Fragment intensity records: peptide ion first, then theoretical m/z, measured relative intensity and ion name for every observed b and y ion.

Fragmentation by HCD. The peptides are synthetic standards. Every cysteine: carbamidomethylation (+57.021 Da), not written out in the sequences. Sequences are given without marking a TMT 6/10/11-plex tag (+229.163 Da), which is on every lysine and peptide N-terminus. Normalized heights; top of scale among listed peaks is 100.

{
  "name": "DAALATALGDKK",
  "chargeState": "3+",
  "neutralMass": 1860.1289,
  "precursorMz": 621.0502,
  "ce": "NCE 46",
  "peaks": [[345.197, 64, "b1"], [367.270, 22, "y2++"], [376.276, 26, "y1"], [416.234, 55, "b2"], [424.784, 1, "y3++"], [453.295, 6, "y4++"], [487.271, 100, "b3"], [509.837, 4, "y5++"], [545.355, 3, "y6++"], [595.879, 4, "y7++"], [600.355, 62, "b4"], [631.398, 4, "y8++"], [671.393, 38, "b5"], [687.940, 2, "y9++"], [723.458, 1, "y10++"], [733.534, 16, "y2"], [772.440, 19, "b6"], [843.477, 11, "b7"], [848.561, 2, "y3"], [905.582, 11, "y4"], [956.561, 3, "b8"], [1013.583, 1, "b9"], [1018.666, 5, "y5"], [1089.703, 4, "y6"], [1128.610, 5, "b10"], [1190.751, 3, "y7"], [1261.788, 3, "y8"]]
}

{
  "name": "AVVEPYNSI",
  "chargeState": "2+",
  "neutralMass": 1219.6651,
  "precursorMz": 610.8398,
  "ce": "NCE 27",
  "peaks": [[219.134, 25, "y2"], [499.344, 17, "b3"], [593.293, 17, "y5"], [628.387, 100, "b4"], [888.503, 33, "b6"], [1002.546, 17, "b7"]]
}

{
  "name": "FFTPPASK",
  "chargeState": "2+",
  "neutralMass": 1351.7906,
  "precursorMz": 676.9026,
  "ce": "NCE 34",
  "peaks": [[316.202, 3, "y4++"], [364.729, 12, "y5++"], [376.276, 10, "y1"], [377.239, 39, "b1"], [463.308, 9, "y2"], [524.307, 37, "b2"], [534.345, 5, "y3"], [625.355, 62, "b3"], [631.398, 21, "y4"], [728.450, 100, "y5"], [829.498, 16, "y6"], [890.497, 2, "b6"], [976.567, 9, "y7"]]
}

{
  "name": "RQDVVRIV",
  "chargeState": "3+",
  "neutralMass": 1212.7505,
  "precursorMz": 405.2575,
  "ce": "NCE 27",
  "peaks": [[118.086, 5, "y1"], [193.639, 5, "b1++"], [231.170, 3, "y2"], [243.674, 4, "y4++"], [257.669, 2, "b2++"], [315.182, 100, "b3++"], [350.721, 1, "y6++"], [364.716, 6, "b4++"], [386.271, 3, "b1"], [387.271, 10, "y3"], [414.250, 7, "b5++"], [414.751, 3, "y7++"], [486.340, 29, "y4"], [492.301, 1, "b6++"], [585.408, 39, "y5"], [700.435, 5, "y6"], [828.494, 2, "y7"]]
}

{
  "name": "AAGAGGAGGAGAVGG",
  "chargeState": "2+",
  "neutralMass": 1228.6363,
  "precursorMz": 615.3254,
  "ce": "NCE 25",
  "peaks": [[232.129, 44, "y3"], [360.188, 6, "y5"], [614.346, 6, "b6"], [685.383, 31, "b7"], [742.405, 19, "b8"], [799.426, 25, "b9"], [870.463, 37, "b10"], [927.485, 25, "b11"], [998.522, 100, "b12"]]
}

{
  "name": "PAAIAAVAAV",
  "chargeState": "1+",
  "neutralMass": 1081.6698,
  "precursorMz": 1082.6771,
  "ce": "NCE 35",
  "peaks": [[398.260, 40, "b2"], [469.297, 100, "b3"], [582.381, 67, "b4"], [653.418, 83, "b5"], [724.456, 78, "b6"], [823.524, 31, "b7"], [894.561, 15, "b8"], [965.598, 3, "b9"]]
}

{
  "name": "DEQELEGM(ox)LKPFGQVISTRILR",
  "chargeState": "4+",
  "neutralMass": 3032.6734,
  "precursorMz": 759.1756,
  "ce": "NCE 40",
  "peaks": [[175.119, 100, "y1"], [279.198, 3, "y4++"], [288.203, 11, "y2"], [329.722, 3, "y5++"], [345.197, 65, "b1"], [373.238, 3, "y6++"], [401.287, 10, "y3"], [429.780, 7, "y7++"], [474.240, 36, "b2"], [479.314, 3, "y8++"], [543.343, 3, "y9++"], [557.388, 2, "y4"], [571.854, 7, "y10++"], [582.031, 6, "y13+++"], [602.298, 44, "b3"], [619.726, 5, "y14+++"], [645.388, 6, "y11++"], [693.914, 49, "y12++"], [731.341, 94, "b4"], [745.468, 8, "y6"], [844.425, 30, "b5"], [858.552, 6, "y7"], [872.543, 6, "y13++"], [957.620, 2, "y8"], [973.468, 19, "b6"], [1030.489, 17, "b7"], [1142.700, 3, "y10"], [1386.822, 7, "y12"]]
}